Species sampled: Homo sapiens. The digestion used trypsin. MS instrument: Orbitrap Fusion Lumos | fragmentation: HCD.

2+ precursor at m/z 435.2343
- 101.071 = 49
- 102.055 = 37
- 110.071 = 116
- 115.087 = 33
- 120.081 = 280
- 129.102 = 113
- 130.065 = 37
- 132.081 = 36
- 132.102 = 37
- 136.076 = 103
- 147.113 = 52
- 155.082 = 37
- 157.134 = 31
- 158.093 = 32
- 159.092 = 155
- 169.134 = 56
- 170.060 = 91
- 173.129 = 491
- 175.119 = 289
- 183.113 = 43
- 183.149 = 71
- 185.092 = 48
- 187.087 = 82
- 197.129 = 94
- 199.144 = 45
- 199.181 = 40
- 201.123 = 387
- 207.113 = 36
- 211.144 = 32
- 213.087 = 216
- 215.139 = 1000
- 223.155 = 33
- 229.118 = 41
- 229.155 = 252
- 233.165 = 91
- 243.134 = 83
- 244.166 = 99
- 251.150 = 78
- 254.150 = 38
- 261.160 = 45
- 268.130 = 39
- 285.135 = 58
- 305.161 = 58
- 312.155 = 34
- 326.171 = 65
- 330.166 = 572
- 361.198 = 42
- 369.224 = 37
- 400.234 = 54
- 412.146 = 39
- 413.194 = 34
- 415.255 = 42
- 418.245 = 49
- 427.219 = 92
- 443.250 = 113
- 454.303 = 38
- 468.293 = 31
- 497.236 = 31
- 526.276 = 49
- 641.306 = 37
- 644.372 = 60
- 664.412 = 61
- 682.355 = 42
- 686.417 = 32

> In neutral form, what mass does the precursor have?
868.454 Da, where the mass equals 2 times (m/z − 1.00728).

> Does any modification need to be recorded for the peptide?
No modifications to list.

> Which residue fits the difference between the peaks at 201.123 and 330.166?
Gap of 129.043 observed, consistent with residue mass 129.043 for glutamate (E).

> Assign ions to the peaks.
215.139 -> y2 +PV | 427.219 -> y4 +PD | 201.123 -> b2 +TV | 330.166 -> b3 +E | 443.250 -> b4 +I | 197.129 -> y2-H2O | 183.113 -> b2-H2O | 312.155 -> b3-H2O | 173.129 -> a2 | 415.255 -> a4 | 183.149 -> int. IP-CO | 185.092 -> int. PD-CO | 211.144 -> int. IP | 213.087 -> int. PD | 229.118 -> int. VE | 243.134 -> int. EI | 326.171 -> int. IPD | 102.055 -> immonium E

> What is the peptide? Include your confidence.
* TVEIPDPV	85%

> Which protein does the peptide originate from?
Protein-glutamine gamma-glutamyltransferase 2 (TGM2, P21980), residues 635 to 642.

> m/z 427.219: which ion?
That's y4 at m/z 427.219, in other words the last 4 residues (PDPV), charge 1+.

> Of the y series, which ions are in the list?
y2 and y4.